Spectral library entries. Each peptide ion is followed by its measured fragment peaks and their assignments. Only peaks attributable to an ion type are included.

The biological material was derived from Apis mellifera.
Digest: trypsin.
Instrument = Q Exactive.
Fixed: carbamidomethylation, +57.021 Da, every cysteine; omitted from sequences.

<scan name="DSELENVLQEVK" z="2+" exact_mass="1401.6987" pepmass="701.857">
<productMz>129.102 130.086 147.113 175.071 185.056 203.066 246.181 314.098 332.109 357.214 375.222 503.278 616.364 715.428 829.475 958.526 1071.603</productMz>
<y>87.89 62.87 92.92 16.06 26.68 22.39 30.76 100.00 24.38 36.87 27.12 26.53 71.15 24.84 35.81 47.45 29.52</y>
<ann>"y_1-H2O" "y_1-NH3" "y_1" "a_2" "b_2-H2O" "b_2" "y_2" "b_3-H2O" "b_3" "y_3-H2O" "y_3" "y_4" "y_5" "y_6" "y_7" "y_8" "y_9"</ann>
</scan>
Conf.: confident

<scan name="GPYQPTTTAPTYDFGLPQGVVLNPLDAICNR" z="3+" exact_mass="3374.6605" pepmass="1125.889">
<productMz>120.081 136.076 155.082 175.120 212.102 213.161 226.119 228.135 283.140 318.145 382.207 389.180 446.202 449.191 477.195 481.276 562.278 594.357 626.292 633.312 730.338 748.340 828.392 833.432 846.399 861.420 899.421 917.446 941.466 958.478 1072.520 1185.608 1284.674 1383.732 1440.748 1665.871 1692.772</productMz>
<y>11.41 8.66 8.19 3.53 3.90 2.86 22.31 2.44 23.78 2.23 27.98 3.56 12.49 18.25 14.82 12.98 4.93 4.04 2.63 45.68 2.93 18.76 2.74 7.22 3.63 4.82 12.49 18.53 3.31 100.00 69.58 33.40 56.01 4.12 17.10 59.72 4.02</y>
<ann>"F immonium" "Y immonium" "b_2" "y_1" "internal-NP" "internal-VL" "internal-QP" "internal-LN" "internal-PQG" "b_3" "internal-PQGV" "internal-PYQ" "b_4" "y_3" "internal-PTYD" "internal-PQGVV" "y_4" "internal-PQGVVL" "b_6-H2O" "y_5" "y_6-H2O" "y_6" "b_8-H2O" "y_15²⁺" "b_8" "y_7" "b_9-H2O" "b_9" "y_8-NH3" "y_8" "y_9" "y_10" "y_11" "y_12" "y_13" "y_15" "b_16-H2O"</ann>
</scan>
Conf.: fairly confident

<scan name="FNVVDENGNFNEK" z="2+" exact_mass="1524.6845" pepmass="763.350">
<productMz>120.081 129.102 130.086 147.113 171.150 172.072 186.124 199.144 214.119 234.123 244.090 258.145 262.118 276.156 313.188 361.186 373.175 390.197 433.183 537.267 651.302 708.328 822.364 933.395 951.412 1049.410 1066.441 1165.509 1264.567</productMz>
<y>51.32 7.77 2.50 7.96 2.16 1.56 3.35 1.84 2.72 8.23 1.93 3.10 100.00 1.74 1.77 21.15 3.19 9.58 1.69 9.51 3.30 11.28 9.92 2.68 12.26 4.71 43.65 23.24 5.63</y>
<ann>"F immonium" "y_1-H2O" "y_1-NH3" "y_1" "internal-VV-CO" "internal-NG" "internal-NV-CO" "internal-VV" "internal-NV" "a_2" "internal-EN" "y_2-H2O" "b_2" "y_2" "internal-NVV" "b_3" "y_3-NH3" "y_3" "internal-NGNF" "y_4" "y_5" "y_6" "y_7" "y_8-H2O" "y_8" "y_9-NH3" "y_9" "y_10" "y_11"</ann>
</scan>
Conf.: confident

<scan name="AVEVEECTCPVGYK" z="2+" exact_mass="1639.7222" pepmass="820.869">
<productMz>129.102 130.086 133.043 136.077 143.118 147.113 157.098 169.134 171.113 197.128 201.123 211.107 229.118 241.082 254.150 259.093 262.086 272.159 300.155 310.175 357.157 367.197 399.225 401.113 404.105 417.213 419.122 422.115 563.319 723.351 824.398 984.425 1095.454 1113.469 1224.495 1242.513 1341.590</productMz>
<y>10.25 9.17 5.65 2.31 76.61 19.29 2.00 5.39 75.05 2.48 25.83 8.98 22.68 4.41 7.76 9.55 2.27 2.49 64.94 8.74 2.63 38.96 13.10 5.44 1.88 6.59 2.82 3.12 100.00 32.74 29.81 50.24 4.36 53.86 13.70 77.00 32.74</y>
<ann>"y_1-H2O" "y_1-NH3" "C(cam) immonium" "Y immonium" "a_2" "y_1" "internal-VG" "internal-PV-CO" "b_2" "internal-PV" "internal-VE-CO" "internal-VE-H2O" "internal-VE" "internal-EE-H2O" "internal-PVG" "internal-EE" "internal-CT" "a_3" "b_3" "y_2" "internal-CPV" "y_3" "b_4" "internal-EEC-H2O" "internal-CTC-H2O" "internal-PVGY" "internal-EEC" "internal-CTC" "y_5" "y_6" "y_7" "y_8" "y_9-H2O" "y_9" "y_10-H2O" "y_10" "y_11"</ann>
</scan>
Conf.: confident

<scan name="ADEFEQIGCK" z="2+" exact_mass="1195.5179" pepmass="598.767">
<productMz>120.081 129.102 130.086 133.043 147.112 159.076 169.061 187.071 190.064 217.082 218.059 245.076 249.123 259.108 277.118 288.119 289.133 298.102 299.171 307.143 316.114 331.143 364.164 392.148 405.176 463.184 477.249 521.190 588.282 605.311 716.341 717.331 734.351 881.415 992.440 1010.457 1125.494</productMz>
<y>28.05 12.26 9.70 8.18 21.72 29.20 1.53 55.81 1.57 9.75 7.40 21.67 15.11 12.82 18.03 1.79 5.55 6.65 3.22 27.69 20.39 5.83 100.00 2.95 18.66 1.89 59.38 2.10 38.35 17.48 20.06 8.25 66.55 65.67 10.93 12.30 3.13</y>
<ann>"F immonium" "y_1-H2O" "y_1-NH3" "C(cam) immonium" "y_1" "a_2" "b_2-H2O" "b_2" "internal-GC-CO" "internal-DE-CO" "internal-GC" "internal-DE" "internal-EF-CO" "internal-EF-H2O" "internal-EF" "a_3" "y_2-H2O" "b_3-H2O" "internal-QIG" "y_2" "b_3" "internal-IGC" "y_3" "internal-DEF" "internal-FEQ" "b_4" "y_4" "internal-DEFE" "y_5-NH3" "y_5" "y_6-H2O" "y_6-NH3" "y_6" "y_7" "y_8-H2O" "y_8" "y_9"</ann>
</scan>
Conf.: confident